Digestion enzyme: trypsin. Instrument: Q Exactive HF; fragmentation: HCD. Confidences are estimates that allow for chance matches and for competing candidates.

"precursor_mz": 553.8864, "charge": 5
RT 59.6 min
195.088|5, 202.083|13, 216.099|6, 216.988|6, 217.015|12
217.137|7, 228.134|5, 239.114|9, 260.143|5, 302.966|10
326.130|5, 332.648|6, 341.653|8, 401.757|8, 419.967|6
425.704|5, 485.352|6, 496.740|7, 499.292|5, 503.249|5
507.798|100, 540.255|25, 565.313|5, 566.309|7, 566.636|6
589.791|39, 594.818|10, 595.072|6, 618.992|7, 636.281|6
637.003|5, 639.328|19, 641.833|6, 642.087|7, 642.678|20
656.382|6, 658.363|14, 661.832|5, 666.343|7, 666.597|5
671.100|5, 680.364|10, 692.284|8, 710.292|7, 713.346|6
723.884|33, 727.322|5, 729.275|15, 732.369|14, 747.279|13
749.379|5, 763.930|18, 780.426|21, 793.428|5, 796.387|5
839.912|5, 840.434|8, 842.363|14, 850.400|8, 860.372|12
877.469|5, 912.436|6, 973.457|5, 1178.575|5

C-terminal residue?
R, arginine.

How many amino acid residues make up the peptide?
The peptide has 25 residues.

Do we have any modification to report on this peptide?
Negative.

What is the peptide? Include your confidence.
SNGMHSLIATGHLMSVDPDRMVIKR - confident

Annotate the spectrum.
195.088 = internal GH, 202.083 = b2, 326.130 = internal GMH, 401.757 = y6^2, 499.292 = y8-17^2, 507.798 = y8^2, 565.313 = y9^2, 566.309 = y14^3, 618.992 = y16^3, 642.678 = y17^3, 658.363 = y11^2, 680.364 = y18^3, 710.292 = b7-17, 723.884 = y12^2, 727.322 = b7, 780.426 = y13^2, 840.434 = y14-17^2, 877.469 = y15^2, 973.457 = b19-18^2

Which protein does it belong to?
Pre-rRNA-processing protein TSR1 homolog (TSR1, Q2NL82), residues 672 to 696.